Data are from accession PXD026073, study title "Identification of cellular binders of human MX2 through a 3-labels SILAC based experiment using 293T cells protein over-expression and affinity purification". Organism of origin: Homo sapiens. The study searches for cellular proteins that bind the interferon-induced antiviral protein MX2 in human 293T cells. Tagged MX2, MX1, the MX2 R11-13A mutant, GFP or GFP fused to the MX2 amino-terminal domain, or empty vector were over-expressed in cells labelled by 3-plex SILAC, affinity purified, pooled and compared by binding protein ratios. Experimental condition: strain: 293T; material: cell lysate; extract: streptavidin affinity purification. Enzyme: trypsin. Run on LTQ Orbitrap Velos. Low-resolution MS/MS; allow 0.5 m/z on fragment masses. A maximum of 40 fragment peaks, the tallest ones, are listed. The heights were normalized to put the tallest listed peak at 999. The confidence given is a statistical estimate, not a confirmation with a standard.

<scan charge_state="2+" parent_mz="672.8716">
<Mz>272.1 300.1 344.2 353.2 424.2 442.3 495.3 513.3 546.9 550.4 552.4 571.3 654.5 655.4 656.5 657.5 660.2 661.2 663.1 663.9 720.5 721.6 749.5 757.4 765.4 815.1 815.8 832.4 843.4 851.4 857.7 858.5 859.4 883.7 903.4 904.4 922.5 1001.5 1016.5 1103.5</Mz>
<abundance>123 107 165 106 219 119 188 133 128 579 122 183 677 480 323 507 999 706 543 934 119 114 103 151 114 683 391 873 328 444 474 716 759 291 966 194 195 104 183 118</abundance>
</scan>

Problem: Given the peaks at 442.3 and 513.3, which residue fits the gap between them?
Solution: Observed 71.0, residue mass 71.0, matched to alanine (A).

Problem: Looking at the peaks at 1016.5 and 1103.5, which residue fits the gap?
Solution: Gap 87.0: serine (S), residue mass 87.0.

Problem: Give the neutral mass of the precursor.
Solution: By the relation M = (m/z − 1.00728) × 2, M is 1343.729 Da.

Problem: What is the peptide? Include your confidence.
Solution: LGASLAFNNIYR(+6)
Estimated confidence: 0.99
Alternative assignments: none

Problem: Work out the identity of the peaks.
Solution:
* 344.2 = y2
* 424.2 = b5-18
* 442.3 = b5
* 495.3 = b6-18
* 513.3 = b6
* 552.4 = y9(2+)
* 571.3 = y4
* 660.2 = b7
* 663.9 = precursor-18(2+)
* 832.4 = y6
* 903.4 = y7
* 904.4 = y7 13C
* 1001.5 = b10
* 1016.5 = y8
* 1103.5 = y9

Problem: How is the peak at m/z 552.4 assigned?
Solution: The ion observed at m/z 552.4 is y9(2+). It represents the last 9 residues (SLAFNNIYR), charge 2+.

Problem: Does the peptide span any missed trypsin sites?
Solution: No, none.

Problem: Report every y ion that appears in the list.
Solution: y2, y4, y6, y7, y8 and y9.

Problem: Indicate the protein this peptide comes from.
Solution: DNA-dependent protein kinase catalytic subunit (PRKDC, P78527), residues 1076 to 1087.